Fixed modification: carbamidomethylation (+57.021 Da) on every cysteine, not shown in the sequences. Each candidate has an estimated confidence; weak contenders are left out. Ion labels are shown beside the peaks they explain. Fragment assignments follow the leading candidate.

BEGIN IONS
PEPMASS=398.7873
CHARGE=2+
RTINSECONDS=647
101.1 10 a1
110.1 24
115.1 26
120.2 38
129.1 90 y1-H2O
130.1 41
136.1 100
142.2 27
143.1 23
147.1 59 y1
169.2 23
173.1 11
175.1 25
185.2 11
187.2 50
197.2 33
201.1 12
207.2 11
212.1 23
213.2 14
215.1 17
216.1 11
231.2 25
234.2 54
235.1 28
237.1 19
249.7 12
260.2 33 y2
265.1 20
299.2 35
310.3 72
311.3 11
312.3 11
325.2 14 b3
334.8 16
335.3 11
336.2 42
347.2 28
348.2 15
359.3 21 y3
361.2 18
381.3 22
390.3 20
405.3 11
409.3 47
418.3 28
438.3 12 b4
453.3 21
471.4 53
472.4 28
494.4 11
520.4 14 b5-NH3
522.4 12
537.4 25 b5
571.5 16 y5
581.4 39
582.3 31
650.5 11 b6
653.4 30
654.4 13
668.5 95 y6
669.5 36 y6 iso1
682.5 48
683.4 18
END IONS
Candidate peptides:
#1 KPVLVLK (confident)
Mods: none | Calculated monoisotopic mass: 795.5582 Da | Mass error: +2.3 ppm | Intensity explained: 24% | Bonds covered: 6 of 6 | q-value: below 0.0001 | Residues whose order the peaks leave open: none

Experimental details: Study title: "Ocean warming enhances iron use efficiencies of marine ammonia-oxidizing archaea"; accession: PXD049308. Material from Nitrosopumilus maritimus SCM1 was analysed. The sample: strain: SCM1; material: whole cells; medium: trace metal clean medium with 1 mM ammonia. The proteins were cleaved with trypsin. MS used: Orbitrap Fusion. Fragment tolerance: 0.5 m/z.